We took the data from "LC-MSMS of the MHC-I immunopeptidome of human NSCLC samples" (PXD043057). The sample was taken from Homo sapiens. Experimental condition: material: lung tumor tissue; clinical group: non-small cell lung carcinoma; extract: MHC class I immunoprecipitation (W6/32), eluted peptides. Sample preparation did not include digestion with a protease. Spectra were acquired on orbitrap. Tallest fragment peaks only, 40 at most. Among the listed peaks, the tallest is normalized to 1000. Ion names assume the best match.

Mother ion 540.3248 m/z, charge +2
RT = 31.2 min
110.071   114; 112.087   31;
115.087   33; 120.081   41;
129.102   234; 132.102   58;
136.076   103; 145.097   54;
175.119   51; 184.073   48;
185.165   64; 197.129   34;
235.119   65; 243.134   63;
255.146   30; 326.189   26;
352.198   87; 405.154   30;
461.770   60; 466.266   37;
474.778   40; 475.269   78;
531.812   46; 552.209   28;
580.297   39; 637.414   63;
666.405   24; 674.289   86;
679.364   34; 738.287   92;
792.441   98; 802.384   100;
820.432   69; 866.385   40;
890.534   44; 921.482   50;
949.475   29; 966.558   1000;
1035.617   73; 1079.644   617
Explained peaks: 132.102 y1 +I, 637.414 y5, 580.297 b5, 679.364 b6 +V, 792.441 b7 +L, 474.778 b8++ +R, 890.534 y7-NH3, 466.266 b8-NH3++, 145.097 a2, 531.812 precursor-NH3++, 1079.644 precursor, 110.071 Imm-H, 112.087 Imm-R-NH3
Peptide: TANRHVLRI - very high
Modified residues: none; Formula: C46H82N18O12; Calculated monoisotopic mass: 1078.6360 Da; Precursor error: -0.8 ppm; Cleavages seen: 5 of 8; Taxon: Homo sapiens